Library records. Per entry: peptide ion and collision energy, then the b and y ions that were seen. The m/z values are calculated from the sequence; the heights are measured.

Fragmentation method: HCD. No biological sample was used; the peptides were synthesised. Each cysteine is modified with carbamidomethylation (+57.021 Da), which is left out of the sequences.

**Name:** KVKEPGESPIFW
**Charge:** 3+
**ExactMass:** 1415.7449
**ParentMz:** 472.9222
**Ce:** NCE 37
> 205.097 100 = y1;
> 228.171 8 = b2;
> 320.195 2 = b6 2+;
> 352.166 30 = y2;
> 356.266 5 = b3;
> 384.716 3 = b7 2+;
> 428.232 19 = b8 2+;
> 476.759 29 = b9 2+;
> 485.308 13 = b4;
> 533.301 3 = b10 2+;
> 582.361 9 = b5;
> 639.382 3 = b6;
> 768.425 11 = b7;
> 855.457 30 = b8;
> 1065.594 11 = b10
//

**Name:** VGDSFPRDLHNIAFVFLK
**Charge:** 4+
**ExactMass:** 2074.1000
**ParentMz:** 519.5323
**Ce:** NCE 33
> 147.113 78 = y1;
> 157.097 28 = b2;
> 260.197 44 = y2;
> 407.265 43 = y3;
> 506.334 16 = y4;
> 544.816 29 = y9 2+;
> 562.778 5 = b10 2+;
> 601.358 36 = y10 2+;
> 603.277 23 = b6;
> 619.799 20 = b11 2+;
> 640.344 6 = y16 3+;
> 653.402 37 = y5;
> 659.351 90 = y17 3+;
> 676.341 6 = b12 2+;
> 711.860 19 = b13 2+;
> 724.439 100 = y6;
> 785.394 58 = b14 2+;
> 837.523 35 = y7;
> 858.983 11 = y14 2+;
> 951.566 55 = y8
//

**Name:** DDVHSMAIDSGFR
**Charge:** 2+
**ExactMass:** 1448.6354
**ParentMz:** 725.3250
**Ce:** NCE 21
> 175.119 3 = y1;
> 330.130 2 = b3;
> 466.241 41 = y4;
> 467.188 43 = b4;
> 554.221 18 = b5;
> 560.764 76 = y10 2+;
> 581.268 14 = y5;
> 610.298 100 = y11 2+;
> 667.812 20 = y12 2+;
> 685.261 17 = b6;
> 694.352 15 = y6;
> 756.298 15 = b7;
> 765.389 30 = y7;
> 869.382 15 = b8;
> 896.429 24 = y8;
> 983.461 66 = y9;
> 984.409 37 = b9;
> 1120.520 9 = y10
//

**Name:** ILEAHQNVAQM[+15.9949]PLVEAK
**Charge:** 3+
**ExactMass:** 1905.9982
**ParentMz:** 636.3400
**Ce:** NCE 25
> 147.113 3 = y1;
> 218.150 11 = y2;
> 227.175 22 = b2;
> 328.703 13 = y6 2+;
> 347.193 10 = y3;
> 356.218 3 = b3;
> 402.220 9 = y7 2+;
> 403.711 15 = b7 2+;
> 446.261 8 = y4;
> 453.246 29 = b8 2+;
> 466.250 13 = y8 2+;
> 488.764 11 = b9 2+;
> 501.768 7 = y9 2+;
> 552.793 24 = b10 2+;
> 559.345 3 = y5;
> 564.314 2 = b5;
> 626.311 29 = b11 2+;
> 656.398 100 = y6;
> 692.373 3 = b6;
> 731.380 1 = b13 2+;
> 740.882 4 = y13 2+;
> 776.401 5 = y14 2+;
> 803.433 30 = y7;
> 806.416 18 = b7;
> 840.922 37 = y15 2+;
> 897.464 17 = y16 2+;
> 905.484 21 = b8;
> 931.492 24 = y8;
> 976.521 22 = b9;
> 1002.529 16 = y9;
> 1104.580 8 = b10;
> 1251.615 4 = b11
//

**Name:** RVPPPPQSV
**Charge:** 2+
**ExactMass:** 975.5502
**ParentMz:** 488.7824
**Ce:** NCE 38
> 118.086 14 = y1;
> 205.118 33 = y2;
> 225.645 96 = b4 2+;
> 256.177 100 = b2;
> 274.171 33 = b5 2+;
> 322.698 3 = b6 2+;
> 353.230 58 = b3;
> 430.230 6 = y4;
> 450.282 21 = b4;
> 527.282 13 = y5;
> 547.335 11 = b5;
> 624.335 4 = y6;
> 644.388 1 = b6;
> 721.388 3 = y7;
> 772.446 19 = b7;
> 859.478 2 = b8
//

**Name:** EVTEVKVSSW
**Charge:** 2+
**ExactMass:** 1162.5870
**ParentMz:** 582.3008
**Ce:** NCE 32
> 205.097 100 = y1;
> 229.118 53 = b2;
> 292.129 48 = y2;
> 330.166 34 = b3;
> 379.161 8 = y3;
> 459.209 10 = b4;
> 468.245 7 = y8 2+;
> 478.230 8 = y4;
> 606.325 91 = y5;
> 686.372 2 = b6;
> 705.393 91 = y6;
> 785.440 6 = b7;
> 834.436 34 = y7;
> 872.472 4 = b8;
> 935.483 76 = y8;
> 1034.552 1 = y9
//

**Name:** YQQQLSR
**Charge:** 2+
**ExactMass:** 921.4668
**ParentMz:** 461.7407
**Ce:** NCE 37
> 175.119 25 = y1;
> 262.151 31 = y2;
> 292.129 19 = b2;
> 375.235 19 = y3;
> 503.294 34 = y4;
> 631.352 100 = y5;
> 759.411 24 = y6
//

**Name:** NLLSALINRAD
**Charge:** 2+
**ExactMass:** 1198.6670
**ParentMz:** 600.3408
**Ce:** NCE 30
> 134.045 8 = y1;
> 228.134 44 = b2;
> 341.218 35 = b3;
> 428.250 4 = b4;
> 475.226 16 = y4;
> 499.287 5 = b5;
> 588.310 28 = y5;
> 701.394 28 = y6;
> 772.431 29 = y7;
> 859.463 100 = y8;
> 972.547 59 = y9
//

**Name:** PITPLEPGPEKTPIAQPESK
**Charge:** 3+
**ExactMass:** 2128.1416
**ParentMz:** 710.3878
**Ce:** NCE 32
> 147.113 10 = y1;
> 211.144 100 = b2;
> 234.145 26 = y2;
> 312.192 77 = b3;
> 435.240 10 = y8 2+;
> 460.240 73 = y4;
> 485.764 5 = y9 2+;
> 588.299 8 = y5;
> 651.371 14 = b6;
> 659.336 20 = y6;
> 662.859 7 = y12 2+;
> 679.372 2 = b13 2+;
> 691.370 7 = y13 2+;
> 739.896 90 = y14 2+;
> 772.420 3 = y7;
> 804.417 11 = y15 2+;
> 805.445 5 = b8;
> 860.959 5 = y16 2+;
> 869.473 53 = y8;
> 909.486 80 = y17 2+;
> 960.010 62 = y18 2+;
> 970.520 15 = y9;
> 1016.552 10 = y19 2+;
> 1098.615 4 = y10;
> 1159.636 2 = b11;
> 1260.683 2 = b12;
> 1324.711 3 = y12;
> 1478.785 17 = y14
//

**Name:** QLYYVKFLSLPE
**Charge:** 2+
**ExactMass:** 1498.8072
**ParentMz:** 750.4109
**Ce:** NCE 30
> 148.060 7 = y1;
> 242.150 8 = b2;
> 245.113 100 = y2;
> 358.197 4 = y3;
> 405.213 6 = b3;
> 568.277 1 = b4;
> 667.345 3 = b5;
> 833.477 4 = y7;
> 932.545 2 = y8;
> 942.508 1 = b7;
> 1055.592 2 = b8;
> 1142.625 1 = b9;
> 1255.708 2 = b10
//

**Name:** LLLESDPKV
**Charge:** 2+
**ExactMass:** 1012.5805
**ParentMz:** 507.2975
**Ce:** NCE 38
> 227.175 33 = b2;
> 246.181 20 = y2;
> 340.259 2 = b3;
> 343.234 100 = y3;
> 458.261 2 = y4;
> 545.293 9 = y5;
> 674.336 11 = y6;
> 787.420 22 = y7;
> 900.504 6 = y8
//

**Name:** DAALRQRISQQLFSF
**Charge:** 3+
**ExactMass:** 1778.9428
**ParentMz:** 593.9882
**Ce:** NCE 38
> 166.086 77 = y1;
> 187.071 7 = b2;
> 253.118 49 = y2;
> 258.108 8 = b3;
> 371.193 1 = b4;
> 406.230 3 = b7 2+;
> 506.288 4 = b9 2+;
> 527.294 4 = b5;
> 570.318 30 = b10 2+;
> 634.347 100 = b11 2+;
> 655.352 1 = b6;
> 690.889 51 = b12 2+;
> 764.423 23 = b13 2+;
> 807.939 9 = b14 2+
//

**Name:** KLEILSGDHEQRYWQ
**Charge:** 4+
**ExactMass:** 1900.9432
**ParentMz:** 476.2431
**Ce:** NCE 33
> 147.076 60 = y1;
> 242.186 12 = b2;
> 333.156 9 = y2;
> 371.229 30 = b3;
> 469.584 2 = b12 3+;
> 484.313 94 = b4;
> 497.272 1 = b9 2+;
> 523.744 22 = y7 2+;
> 581.257 8 = y8 2+;
> 585.965 3 = b14 3+;
> 597.397 5 = b5;
> 609.768 17 = y9 2+;
> 652.320 7 = y4;
> 653.284 100 = y10 2+;
> 709.826 8 = y11 2+;
> 780.379 12 = y5;
> 909.421 10 = y6;
> 1046.480 1 = y7
//